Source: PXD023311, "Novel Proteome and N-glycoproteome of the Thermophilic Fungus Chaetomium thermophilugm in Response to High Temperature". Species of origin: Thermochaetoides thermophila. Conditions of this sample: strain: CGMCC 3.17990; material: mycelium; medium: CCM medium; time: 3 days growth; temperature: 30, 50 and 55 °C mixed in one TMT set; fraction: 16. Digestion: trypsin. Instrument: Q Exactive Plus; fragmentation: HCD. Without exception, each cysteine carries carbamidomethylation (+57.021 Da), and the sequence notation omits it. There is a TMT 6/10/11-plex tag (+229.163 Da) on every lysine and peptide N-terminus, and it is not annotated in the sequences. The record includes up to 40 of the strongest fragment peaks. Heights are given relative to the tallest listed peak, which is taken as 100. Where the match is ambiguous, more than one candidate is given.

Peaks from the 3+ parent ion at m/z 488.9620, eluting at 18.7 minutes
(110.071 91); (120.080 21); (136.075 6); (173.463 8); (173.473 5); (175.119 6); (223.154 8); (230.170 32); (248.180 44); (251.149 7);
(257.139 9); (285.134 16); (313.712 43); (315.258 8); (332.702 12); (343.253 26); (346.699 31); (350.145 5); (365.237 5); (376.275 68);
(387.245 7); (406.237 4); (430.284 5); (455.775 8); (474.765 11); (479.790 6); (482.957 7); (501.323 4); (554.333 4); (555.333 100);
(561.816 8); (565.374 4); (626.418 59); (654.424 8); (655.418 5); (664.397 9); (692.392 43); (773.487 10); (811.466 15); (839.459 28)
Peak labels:
| m/z | ion |
|---|---|
| 376.275 | y1 |
| 626.418 | y3 |
| 313.712 | y3++ |
| 773.487 | y4 |
| 387.245 | y4++ |
| 455.775 | y5++ |
| 561.816 | y7++ |
| 343.253 | b1 |
| 555.333 | b3 |
| 692.392 | b4 |
| 346.699 | b4++ |
| 839.459 | b5 |
| 315.258 | a1 |
| 664.397 | a4 |
| 811.466 | a5 |
| 482.957 | p-H2O+++ |
| 223.154 | HL-CO internal |
| 251.149 | HL internal |
| 257.139 | HF-CO internal |
| 285.134 | HF internal |
| 350.145 | PDH internal |
| 110.071 | immonium H |
| 120.080 | immonium F |
| 230.170 | whole tag |
Matches: {"LPDHFHLK": "very high"}
Mods: only the fixed ones
Theoretical neutral mass: 1463.8655 Da
Precursor error: -0.9 ppm
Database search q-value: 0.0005
Protein's organism: Chaetomium thermophilum
Observed mass: 1463.864 Da